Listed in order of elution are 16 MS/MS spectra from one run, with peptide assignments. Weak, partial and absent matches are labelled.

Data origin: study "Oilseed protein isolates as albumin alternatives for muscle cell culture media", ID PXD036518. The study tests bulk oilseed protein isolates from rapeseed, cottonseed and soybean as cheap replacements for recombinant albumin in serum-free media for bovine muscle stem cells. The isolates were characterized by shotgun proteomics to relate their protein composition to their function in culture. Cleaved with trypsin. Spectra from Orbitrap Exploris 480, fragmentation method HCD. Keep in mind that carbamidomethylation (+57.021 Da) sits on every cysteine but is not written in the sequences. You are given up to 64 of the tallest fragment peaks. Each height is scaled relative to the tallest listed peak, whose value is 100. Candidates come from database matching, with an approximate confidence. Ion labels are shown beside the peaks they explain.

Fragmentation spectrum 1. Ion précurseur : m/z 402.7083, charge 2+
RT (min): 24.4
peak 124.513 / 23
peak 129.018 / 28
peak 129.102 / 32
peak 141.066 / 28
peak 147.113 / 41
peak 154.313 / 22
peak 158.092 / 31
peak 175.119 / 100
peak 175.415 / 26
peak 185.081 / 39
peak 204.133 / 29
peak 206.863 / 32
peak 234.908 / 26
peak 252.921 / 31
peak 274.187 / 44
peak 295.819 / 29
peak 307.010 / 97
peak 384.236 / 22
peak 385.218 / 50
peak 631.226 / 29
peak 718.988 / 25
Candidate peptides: no peptide assigned
Neutral mass: 803.402 Da

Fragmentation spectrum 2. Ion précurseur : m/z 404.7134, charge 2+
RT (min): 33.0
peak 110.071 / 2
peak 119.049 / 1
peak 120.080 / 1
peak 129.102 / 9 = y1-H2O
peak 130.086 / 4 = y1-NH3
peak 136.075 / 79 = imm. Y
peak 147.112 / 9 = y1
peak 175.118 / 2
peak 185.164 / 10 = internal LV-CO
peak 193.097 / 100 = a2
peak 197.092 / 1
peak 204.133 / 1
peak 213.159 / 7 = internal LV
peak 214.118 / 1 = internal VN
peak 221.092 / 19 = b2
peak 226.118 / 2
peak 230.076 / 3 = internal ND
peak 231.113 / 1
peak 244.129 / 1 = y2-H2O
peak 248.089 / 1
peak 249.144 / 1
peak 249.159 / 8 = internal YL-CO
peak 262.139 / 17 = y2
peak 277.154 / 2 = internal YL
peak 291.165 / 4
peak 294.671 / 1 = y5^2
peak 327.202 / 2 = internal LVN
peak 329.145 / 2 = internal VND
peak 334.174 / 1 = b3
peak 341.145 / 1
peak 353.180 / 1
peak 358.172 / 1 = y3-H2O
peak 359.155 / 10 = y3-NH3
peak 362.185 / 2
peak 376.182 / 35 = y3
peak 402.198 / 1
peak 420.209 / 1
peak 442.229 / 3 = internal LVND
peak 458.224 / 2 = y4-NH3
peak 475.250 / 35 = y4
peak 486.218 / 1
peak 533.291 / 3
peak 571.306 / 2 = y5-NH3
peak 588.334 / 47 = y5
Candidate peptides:
1. GYLVNDK - high, 85%
Modified residues: none | Intensity explained: 94% | Neutral mass: 807.412 Da | Stretches of unproven order: G1-Y2

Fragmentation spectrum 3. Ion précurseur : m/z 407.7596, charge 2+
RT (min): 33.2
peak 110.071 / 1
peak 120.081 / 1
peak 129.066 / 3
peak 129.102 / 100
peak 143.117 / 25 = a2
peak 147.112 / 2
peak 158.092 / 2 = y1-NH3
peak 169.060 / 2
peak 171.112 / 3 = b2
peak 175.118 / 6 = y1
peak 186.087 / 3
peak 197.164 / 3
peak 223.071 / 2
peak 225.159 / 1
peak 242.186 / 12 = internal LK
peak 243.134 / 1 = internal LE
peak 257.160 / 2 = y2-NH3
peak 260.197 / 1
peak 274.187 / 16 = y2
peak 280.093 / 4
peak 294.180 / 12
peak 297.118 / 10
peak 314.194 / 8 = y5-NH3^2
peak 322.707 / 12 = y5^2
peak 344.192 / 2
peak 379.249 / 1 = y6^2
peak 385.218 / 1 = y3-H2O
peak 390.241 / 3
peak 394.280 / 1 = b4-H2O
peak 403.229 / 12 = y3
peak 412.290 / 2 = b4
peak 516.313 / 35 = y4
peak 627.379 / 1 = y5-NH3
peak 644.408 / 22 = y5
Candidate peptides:
1. GLKLEVR - high, 95%
Modified residues: none | Intensity explained: 52% | Neutral mass: 813.505 Da | Stretches of unproven order: none

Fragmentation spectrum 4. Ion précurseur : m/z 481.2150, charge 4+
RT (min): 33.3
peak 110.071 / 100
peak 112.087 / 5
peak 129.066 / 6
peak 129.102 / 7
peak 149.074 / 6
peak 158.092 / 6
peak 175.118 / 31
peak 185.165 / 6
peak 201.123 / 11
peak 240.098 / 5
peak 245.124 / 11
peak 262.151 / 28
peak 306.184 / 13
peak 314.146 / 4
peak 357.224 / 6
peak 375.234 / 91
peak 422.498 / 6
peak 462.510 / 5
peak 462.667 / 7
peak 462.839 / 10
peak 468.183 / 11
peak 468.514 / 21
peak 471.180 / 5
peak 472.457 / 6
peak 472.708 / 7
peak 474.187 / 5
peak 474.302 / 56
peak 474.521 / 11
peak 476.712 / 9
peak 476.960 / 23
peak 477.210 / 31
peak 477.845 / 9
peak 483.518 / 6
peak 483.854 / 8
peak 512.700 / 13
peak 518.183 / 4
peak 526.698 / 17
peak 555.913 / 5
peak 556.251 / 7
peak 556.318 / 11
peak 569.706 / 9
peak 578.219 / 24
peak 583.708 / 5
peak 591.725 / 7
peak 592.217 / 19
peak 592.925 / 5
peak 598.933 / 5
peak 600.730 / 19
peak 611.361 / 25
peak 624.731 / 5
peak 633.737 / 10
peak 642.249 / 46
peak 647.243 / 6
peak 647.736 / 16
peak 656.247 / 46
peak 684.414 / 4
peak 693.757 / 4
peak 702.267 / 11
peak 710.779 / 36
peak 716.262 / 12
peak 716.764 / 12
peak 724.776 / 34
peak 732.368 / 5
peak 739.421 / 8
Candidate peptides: not identified
Neutral mass: 1920.831 Da

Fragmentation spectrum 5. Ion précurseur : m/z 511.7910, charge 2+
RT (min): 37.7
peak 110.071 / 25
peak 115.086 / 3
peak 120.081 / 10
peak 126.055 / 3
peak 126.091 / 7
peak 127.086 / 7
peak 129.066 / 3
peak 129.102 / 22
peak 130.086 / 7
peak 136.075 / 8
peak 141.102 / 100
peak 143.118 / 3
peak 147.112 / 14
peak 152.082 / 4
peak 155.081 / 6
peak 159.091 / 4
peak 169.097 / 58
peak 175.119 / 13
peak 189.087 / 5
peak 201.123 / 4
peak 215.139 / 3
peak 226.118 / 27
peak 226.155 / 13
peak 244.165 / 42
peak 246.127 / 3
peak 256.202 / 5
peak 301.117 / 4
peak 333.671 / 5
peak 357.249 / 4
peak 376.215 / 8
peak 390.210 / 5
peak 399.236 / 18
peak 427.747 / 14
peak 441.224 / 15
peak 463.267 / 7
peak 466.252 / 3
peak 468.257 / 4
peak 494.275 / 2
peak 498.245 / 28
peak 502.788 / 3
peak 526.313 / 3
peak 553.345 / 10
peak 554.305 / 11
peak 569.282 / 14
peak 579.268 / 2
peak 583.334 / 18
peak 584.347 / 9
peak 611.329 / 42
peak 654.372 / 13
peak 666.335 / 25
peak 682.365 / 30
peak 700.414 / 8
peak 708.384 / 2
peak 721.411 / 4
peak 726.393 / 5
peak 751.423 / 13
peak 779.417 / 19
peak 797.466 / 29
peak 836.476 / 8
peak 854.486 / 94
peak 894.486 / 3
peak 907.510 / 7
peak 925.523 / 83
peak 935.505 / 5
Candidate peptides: none found
Neutral mass: 1021.567 Da

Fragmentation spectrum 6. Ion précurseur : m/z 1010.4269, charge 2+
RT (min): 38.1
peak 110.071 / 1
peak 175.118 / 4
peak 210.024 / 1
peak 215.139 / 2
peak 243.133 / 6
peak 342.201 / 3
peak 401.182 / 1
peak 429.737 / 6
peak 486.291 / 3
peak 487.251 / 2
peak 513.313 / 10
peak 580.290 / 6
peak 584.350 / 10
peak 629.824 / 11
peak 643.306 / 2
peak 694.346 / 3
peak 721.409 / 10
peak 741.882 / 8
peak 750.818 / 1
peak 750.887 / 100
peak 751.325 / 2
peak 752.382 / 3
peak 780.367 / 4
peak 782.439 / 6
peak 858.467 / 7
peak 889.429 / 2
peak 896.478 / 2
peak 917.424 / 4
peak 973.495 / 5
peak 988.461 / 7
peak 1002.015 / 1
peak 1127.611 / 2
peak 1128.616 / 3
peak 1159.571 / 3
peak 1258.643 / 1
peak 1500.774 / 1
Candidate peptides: unknown
Neutral mass: 2018.839 Da

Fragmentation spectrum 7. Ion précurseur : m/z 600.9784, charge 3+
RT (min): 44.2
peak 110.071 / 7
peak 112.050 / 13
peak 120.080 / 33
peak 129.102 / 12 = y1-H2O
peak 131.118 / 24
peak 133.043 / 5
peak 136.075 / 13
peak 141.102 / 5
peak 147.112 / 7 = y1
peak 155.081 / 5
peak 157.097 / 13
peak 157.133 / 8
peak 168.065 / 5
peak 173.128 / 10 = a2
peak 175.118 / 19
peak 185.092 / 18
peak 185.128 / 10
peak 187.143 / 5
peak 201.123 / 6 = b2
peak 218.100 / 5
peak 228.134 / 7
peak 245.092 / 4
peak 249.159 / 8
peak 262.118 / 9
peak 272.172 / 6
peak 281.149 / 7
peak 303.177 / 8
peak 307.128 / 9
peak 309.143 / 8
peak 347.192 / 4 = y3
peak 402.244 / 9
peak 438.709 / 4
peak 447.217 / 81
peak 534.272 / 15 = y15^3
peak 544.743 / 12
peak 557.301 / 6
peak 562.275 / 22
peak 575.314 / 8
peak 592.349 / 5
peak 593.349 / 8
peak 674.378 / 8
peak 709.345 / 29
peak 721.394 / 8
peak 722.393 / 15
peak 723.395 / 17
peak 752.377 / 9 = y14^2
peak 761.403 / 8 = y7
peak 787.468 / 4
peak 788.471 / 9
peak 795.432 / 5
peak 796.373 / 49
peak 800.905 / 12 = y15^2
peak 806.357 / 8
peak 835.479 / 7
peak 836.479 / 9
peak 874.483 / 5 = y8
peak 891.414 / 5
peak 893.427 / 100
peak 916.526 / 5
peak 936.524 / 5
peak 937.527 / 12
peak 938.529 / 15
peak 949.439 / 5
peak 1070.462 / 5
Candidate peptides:
1. LSPGEEDKALSEVVAEK - high, 90%
Modified residues: none | Intensity explained: 11% | Neutral mass: 1799.913 Da | Stretches of unproven order: L1-S2, G4-A9, S11-V14, A15-E16

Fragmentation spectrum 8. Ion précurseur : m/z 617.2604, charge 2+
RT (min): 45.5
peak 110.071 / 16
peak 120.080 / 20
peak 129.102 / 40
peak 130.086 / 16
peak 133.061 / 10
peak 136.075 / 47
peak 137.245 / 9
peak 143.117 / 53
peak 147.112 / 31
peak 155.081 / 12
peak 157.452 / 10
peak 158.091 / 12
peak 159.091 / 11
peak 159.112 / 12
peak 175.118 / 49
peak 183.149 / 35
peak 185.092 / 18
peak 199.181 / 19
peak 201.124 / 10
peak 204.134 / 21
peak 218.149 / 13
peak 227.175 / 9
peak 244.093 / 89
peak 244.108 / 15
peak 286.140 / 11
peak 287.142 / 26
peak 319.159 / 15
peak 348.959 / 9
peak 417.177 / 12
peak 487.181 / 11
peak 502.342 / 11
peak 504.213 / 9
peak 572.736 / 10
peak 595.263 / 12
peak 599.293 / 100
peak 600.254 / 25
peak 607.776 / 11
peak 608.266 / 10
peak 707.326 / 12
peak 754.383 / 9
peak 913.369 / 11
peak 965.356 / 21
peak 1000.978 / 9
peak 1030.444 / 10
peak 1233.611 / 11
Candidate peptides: unassigned
Neutral mass: 1232.506 Da

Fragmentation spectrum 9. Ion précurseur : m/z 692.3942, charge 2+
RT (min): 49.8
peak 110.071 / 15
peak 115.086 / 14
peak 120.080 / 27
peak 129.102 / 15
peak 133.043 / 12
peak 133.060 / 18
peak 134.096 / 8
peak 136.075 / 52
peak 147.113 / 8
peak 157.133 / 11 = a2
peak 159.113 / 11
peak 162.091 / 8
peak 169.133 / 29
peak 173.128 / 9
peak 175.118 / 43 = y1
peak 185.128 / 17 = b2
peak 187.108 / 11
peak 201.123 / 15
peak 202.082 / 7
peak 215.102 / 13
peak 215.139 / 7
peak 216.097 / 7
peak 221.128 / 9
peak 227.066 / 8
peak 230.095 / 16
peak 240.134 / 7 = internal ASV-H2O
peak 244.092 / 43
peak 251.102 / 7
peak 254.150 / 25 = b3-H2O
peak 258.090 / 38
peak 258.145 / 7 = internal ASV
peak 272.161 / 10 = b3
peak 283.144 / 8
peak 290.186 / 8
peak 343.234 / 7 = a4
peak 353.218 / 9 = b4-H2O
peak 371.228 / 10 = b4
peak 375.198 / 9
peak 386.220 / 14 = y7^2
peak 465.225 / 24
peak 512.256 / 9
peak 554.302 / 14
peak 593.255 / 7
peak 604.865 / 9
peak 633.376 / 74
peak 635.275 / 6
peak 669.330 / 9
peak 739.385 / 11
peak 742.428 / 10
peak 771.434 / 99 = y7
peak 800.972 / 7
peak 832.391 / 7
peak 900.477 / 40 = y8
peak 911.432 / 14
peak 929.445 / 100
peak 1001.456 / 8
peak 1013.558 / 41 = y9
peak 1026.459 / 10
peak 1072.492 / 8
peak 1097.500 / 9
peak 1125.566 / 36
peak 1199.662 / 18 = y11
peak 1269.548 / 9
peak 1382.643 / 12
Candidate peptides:
1. IASVLEPGETVLR - high, 95%
Modified residues: none | Intensity explained: 30% | Neutral mass: 1382.774 Da | Stretches of unproven order: I1-A2, P7-L12

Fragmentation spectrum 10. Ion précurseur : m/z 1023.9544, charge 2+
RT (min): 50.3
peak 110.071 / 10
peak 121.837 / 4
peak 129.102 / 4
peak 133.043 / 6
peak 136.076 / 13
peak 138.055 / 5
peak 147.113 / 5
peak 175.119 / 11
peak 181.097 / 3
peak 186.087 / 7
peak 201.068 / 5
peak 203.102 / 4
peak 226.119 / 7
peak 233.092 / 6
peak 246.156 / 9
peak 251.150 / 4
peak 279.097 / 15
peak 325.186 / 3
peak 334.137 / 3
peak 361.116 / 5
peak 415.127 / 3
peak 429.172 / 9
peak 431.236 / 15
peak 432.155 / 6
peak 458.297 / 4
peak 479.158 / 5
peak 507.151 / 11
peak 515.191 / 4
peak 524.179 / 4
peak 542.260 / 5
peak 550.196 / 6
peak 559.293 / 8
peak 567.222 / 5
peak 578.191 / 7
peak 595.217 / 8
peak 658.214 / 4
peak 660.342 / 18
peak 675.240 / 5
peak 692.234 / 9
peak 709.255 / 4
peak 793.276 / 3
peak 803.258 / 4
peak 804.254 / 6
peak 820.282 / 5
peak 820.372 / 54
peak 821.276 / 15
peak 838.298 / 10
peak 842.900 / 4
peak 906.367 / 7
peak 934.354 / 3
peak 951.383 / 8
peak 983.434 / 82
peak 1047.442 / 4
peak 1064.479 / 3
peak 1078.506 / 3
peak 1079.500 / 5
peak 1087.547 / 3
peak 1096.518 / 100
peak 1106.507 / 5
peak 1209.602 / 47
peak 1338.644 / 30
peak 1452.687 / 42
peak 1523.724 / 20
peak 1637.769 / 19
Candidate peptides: unassigned
Neutral mass: 2045.894 Da

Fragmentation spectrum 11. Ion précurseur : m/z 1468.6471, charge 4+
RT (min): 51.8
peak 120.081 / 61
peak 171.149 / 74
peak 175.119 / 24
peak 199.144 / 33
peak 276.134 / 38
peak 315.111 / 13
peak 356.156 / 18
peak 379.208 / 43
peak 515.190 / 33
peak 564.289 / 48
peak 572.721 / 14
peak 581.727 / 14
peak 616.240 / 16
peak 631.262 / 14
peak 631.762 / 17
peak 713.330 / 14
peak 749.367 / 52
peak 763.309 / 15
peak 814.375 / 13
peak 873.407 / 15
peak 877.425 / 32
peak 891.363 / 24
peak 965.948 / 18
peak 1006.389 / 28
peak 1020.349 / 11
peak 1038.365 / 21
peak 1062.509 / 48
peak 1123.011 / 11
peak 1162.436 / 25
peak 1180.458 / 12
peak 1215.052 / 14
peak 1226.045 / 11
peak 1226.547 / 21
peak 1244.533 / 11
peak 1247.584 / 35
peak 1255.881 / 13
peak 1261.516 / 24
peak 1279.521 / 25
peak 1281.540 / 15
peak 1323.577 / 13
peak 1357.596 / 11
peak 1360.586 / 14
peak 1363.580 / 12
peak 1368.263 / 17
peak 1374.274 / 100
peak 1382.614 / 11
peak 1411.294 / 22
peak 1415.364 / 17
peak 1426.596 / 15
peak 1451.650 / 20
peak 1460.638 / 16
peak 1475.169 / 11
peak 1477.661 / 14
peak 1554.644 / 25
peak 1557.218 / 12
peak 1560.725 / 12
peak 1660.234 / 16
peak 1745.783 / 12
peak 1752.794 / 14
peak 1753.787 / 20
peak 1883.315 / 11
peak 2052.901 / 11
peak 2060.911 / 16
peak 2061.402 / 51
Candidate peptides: no confident match
Neutral mass: 5870.559 Da

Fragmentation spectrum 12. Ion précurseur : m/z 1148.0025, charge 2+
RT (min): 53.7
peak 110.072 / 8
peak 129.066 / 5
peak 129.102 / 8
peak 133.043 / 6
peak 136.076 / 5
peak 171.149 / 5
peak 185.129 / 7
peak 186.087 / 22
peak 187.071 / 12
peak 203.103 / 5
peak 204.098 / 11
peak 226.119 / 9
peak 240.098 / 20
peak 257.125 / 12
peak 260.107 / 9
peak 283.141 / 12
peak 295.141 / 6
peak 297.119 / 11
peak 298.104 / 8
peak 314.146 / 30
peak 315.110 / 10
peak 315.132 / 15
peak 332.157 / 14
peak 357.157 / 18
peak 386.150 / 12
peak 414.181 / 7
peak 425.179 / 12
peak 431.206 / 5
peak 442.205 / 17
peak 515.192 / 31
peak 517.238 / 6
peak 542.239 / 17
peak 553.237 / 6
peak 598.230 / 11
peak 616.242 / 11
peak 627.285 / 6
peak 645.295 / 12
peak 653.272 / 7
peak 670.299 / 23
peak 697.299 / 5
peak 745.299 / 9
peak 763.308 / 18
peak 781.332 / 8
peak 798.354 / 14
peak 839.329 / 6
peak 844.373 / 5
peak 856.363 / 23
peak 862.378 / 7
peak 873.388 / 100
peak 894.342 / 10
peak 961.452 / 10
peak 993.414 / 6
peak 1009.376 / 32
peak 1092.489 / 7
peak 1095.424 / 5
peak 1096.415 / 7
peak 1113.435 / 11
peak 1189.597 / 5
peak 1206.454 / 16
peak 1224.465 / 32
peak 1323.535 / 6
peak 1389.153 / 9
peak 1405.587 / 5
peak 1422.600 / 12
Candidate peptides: none found
Neutral mass: 2293.990 Da

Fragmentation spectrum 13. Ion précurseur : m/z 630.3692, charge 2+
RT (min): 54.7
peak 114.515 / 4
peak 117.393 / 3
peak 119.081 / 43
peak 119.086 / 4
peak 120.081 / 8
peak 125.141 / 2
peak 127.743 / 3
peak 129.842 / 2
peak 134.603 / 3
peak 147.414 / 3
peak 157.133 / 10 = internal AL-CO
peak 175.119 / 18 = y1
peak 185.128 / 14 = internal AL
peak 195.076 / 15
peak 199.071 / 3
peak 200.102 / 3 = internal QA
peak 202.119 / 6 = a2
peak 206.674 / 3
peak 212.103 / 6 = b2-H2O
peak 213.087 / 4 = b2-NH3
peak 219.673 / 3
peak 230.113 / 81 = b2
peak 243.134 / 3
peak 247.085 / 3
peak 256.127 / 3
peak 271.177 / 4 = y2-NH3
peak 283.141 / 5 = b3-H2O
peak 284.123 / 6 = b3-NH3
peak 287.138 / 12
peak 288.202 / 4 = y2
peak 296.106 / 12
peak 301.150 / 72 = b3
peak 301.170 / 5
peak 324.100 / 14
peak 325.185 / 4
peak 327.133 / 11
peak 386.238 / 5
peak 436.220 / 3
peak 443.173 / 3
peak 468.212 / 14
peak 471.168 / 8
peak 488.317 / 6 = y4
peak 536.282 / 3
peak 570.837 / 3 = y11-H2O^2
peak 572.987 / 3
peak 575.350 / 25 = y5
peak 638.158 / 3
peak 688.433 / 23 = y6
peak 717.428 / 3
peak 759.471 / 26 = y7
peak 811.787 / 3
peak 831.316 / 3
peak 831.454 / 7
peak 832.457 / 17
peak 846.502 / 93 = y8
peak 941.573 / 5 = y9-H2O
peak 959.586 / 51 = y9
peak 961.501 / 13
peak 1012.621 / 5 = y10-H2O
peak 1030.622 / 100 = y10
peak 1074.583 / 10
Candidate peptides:
1. TQALSAISSLIR - very high, 99%
Modified residues: none | Intensity explained: 69% | Neutral mass: 1258.724 Da | Stretches of unproven order: T1-Q2, S9-L10

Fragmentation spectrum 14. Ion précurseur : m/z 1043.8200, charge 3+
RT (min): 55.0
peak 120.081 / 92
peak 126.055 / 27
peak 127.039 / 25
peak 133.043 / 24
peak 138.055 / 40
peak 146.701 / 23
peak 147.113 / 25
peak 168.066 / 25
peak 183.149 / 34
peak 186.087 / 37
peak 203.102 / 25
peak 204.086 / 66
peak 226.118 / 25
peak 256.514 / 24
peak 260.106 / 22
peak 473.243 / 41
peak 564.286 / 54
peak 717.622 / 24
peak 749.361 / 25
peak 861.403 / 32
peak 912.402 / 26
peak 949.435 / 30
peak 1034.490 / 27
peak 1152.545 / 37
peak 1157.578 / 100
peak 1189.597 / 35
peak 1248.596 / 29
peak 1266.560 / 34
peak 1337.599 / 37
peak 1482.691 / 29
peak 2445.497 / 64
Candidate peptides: no confident match
Neutral mass: 3128.438 Da

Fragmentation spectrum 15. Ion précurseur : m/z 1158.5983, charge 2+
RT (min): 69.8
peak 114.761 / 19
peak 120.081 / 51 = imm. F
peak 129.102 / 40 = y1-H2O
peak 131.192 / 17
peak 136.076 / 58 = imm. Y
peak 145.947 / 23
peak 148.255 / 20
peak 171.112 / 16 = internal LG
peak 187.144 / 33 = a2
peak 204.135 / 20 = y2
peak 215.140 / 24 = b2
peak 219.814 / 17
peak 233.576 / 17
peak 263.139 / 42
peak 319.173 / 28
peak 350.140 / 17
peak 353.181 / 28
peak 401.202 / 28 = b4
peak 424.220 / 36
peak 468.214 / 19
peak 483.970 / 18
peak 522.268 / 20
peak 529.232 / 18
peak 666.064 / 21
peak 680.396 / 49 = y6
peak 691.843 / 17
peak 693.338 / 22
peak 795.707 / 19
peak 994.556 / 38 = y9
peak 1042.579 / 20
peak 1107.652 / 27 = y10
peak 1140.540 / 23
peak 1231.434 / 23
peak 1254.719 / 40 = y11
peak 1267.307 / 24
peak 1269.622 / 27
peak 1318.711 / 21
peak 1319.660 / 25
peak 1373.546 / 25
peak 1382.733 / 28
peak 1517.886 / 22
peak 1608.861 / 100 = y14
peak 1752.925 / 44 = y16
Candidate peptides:
1. TIADYGSPEQFLSQVSYLLGK - high, 90%
Modified residues: none | Intensity explained: 47% | Neutral mass: 2315.182 Da | Stretches of unproven order: T1-I2, A3-D4, G6-S7, P8-Q10, S13-V15, S16-L19, G20-K21

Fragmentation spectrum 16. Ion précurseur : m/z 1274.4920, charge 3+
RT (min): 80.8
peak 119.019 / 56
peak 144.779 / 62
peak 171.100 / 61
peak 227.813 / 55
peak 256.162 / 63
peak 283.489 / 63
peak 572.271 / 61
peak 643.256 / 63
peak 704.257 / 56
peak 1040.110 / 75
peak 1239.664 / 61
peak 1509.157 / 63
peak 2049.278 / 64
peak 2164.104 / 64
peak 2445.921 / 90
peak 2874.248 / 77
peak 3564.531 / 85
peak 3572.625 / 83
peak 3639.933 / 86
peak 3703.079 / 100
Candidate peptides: unidentified
Neutral mass: 3820.454 Da